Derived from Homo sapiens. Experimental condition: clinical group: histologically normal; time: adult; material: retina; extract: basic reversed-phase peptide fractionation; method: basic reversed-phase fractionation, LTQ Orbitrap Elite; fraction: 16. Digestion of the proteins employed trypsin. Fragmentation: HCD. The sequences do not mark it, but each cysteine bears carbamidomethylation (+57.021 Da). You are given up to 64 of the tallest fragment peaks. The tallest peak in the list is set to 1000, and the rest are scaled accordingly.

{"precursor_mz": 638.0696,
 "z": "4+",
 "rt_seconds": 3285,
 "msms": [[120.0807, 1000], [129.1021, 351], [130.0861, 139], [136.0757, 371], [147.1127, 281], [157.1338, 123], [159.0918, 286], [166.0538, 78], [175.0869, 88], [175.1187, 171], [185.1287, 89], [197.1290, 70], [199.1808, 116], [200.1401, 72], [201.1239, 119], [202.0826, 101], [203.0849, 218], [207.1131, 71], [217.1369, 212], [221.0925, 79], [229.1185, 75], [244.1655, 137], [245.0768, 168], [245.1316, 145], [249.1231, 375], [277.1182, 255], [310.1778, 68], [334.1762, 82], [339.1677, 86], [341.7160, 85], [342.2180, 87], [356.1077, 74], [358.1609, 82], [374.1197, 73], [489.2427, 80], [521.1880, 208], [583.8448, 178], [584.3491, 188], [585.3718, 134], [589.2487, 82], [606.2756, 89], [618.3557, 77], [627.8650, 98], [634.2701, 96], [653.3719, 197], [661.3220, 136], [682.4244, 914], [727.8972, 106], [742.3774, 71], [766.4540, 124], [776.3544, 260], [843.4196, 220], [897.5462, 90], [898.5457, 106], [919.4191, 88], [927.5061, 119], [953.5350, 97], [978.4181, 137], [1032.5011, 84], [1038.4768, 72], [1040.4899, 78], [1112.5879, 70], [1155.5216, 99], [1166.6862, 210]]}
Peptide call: FEEDIINSM(ox)SNSPATSKPPVTLR (prob. 0.90)
Modified residues: oxidation on M9
Theoretical neutral mass: 2548.2479 Da
Precursor mass error: +0.5 ppm
Matched intensity: 43%
Measured neutral mass: 2548.249 Da
Matched peaks:
120.0807,imm. F
175.1187,y1
249.1231,a2
277.1182,b2
341.7160,y6^2
356.1077,internal EED-H2O
358.1609,internal EDI
374.1197,internal EED
521.1880,b4
583.8448,y11^2
584.3491,y11^2 M+1
585.3718,y5
606.2756,a5
618.3557,y12-H2O^2
634.2701,b5
682.4244,y6
727.8972,y14^2
897.5462,y8
1166.6862,y11